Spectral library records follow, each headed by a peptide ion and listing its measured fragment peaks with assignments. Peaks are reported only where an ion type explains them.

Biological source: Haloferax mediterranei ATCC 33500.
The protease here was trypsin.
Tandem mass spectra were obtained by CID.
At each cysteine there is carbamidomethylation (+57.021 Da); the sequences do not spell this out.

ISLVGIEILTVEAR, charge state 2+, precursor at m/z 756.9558
72.0801 : 115 "V immonium"
86.0953 : 1000 "L/I immonium"
173.1284 : 217 "a(2)"
201.1226 : 231 "b(2)"
213.1614 : 124 "int. LV"
246.1555 : 132 "y(2)"
270.1826 : 91 "int. LVG"
296.1954 : 733 "b(3)-18"
314.2087 : 662 "b(3)"
375.1950 : 191 "y(3)"
385.2778 : 312 "a(4)"
413.2756 : 385 "b(4)"
452.2896 : 159 "b(5)-18"
470.2910 : 225 "b(5)"
474.2664 : 170 "y(4)"
555.3843 : 148 "a(6)"
565.3647 : 150 "b(6)-18"
575.3141 : 470 "y(5)"
583.3807 : 152 "b(6)"
656.8909 : 243 "y(12)(2+)"
688.3969 : 404 "y(6)"
712.4241 : 163 "b(7)"
748.4465 : 207 "precursor-17(2+)"
801.4811 : 269 "y(7)"
825.5072 : 87 "b(8)"
930.5265 : 541 "y(8)"
1043.6124 : 138 "y(9)"
1100.6265 : 844 "y(10)"
1199.7056 : 202 "y(11)"
Est. probability: 0.99